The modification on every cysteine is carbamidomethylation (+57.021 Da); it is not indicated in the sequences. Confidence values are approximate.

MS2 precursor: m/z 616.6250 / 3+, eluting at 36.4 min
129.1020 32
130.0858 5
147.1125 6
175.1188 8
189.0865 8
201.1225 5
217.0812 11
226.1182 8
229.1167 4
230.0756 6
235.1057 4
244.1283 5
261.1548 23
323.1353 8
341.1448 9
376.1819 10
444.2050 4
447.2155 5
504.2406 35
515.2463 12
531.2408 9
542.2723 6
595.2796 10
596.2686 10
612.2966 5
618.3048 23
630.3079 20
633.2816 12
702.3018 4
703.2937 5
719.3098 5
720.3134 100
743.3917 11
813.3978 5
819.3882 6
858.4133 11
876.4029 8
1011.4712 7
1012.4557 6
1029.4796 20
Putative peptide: TDKGEVLDNGVSEGADNK (confidence 99%)
Elemental formula: C74H122N22O33; Theoretical neutral mass: 1846.8545 Da; Precursor error: -0.7 ppm; Protein's organism: Homo sapiens; Observed mass: 1846.853 Da; Order not fixed by the main ion series: T1-D2, K3-E5
Assignments:
  129.1020 y1-H2O
  130.0858 y1-NH3
  147.1125 y1
  189.0865 a2
  201.1225 int EV-CO
  217.0812 b2
  229.1167 int EV
  230.0756 int DN
  244.1283 y2-NH3
  261.1548 y2
  376.1819 y3
  447.2155 y4
  504.2406 y5
  515.2463 b10++
  531.2408 b5
  612.2966 b6-H2O
  630.3079 b6
  633.2816 y6
  702.3018 y7-H2O
  703.2937 y7-NH3
  720.3134 y7
  743.3917 b7
  819.3882 y8
  858.4133 b8
  876.4029 y9
  1011.4712 b10-H2O
  1012.4557 b10-NH3
  1029.4796 b10

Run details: The sample under study is from Homo sapiens. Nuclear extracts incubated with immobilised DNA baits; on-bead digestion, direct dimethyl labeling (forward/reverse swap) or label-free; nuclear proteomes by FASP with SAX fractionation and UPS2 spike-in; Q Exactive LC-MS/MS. Proteolysis was carried out with trypsin. Precursors were fragmented using HCD.